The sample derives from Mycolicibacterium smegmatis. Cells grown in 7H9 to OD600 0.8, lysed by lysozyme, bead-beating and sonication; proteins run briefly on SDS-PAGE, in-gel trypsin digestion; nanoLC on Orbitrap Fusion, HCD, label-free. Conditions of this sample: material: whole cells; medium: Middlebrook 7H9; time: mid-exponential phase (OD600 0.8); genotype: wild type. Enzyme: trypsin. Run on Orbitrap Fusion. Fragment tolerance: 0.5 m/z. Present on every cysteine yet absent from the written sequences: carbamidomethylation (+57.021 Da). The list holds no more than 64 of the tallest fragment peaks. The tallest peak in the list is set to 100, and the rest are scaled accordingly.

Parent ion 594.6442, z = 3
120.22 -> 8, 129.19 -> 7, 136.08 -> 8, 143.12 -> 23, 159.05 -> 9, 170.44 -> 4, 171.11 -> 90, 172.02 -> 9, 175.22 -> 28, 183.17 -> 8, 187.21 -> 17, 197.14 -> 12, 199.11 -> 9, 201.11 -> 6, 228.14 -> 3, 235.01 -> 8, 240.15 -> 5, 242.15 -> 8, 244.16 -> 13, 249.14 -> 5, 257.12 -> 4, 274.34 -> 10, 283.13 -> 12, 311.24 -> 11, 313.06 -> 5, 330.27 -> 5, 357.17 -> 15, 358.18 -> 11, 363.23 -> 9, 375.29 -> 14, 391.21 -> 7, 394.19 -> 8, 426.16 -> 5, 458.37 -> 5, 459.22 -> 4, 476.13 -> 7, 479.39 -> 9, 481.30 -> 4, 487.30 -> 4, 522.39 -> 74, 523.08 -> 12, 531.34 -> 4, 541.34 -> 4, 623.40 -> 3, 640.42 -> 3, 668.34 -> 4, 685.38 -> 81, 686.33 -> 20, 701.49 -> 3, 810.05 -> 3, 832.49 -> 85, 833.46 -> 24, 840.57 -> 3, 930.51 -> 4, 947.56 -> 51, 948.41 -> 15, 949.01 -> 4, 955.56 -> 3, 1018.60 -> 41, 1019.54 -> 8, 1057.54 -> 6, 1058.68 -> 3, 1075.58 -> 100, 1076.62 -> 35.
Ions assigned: 175.22 -> y1; 375.29 -> y3; 840.57 -> y7; 955.56 -> y8; 685.38 -> y12 2+; 199.11 -> b2; 171.11 -> a2; 357.17 -> y3-H2O or y9 3+; 159.05 -> Imm-W
Peptide: VVTIADDLDAAHWVTR
Confidence in the match: strong, 85%
Modifications: none; Chemical formula: C79H124N22O25; Precursor mass error: -0.0 ppm; Backbone bonds with an ion: 6 of 15; Precursor neutral mass: 1780.911 Da; Residues whose order the peaks leave open: T3-I4, A5-L8, A10-W13, V14-T15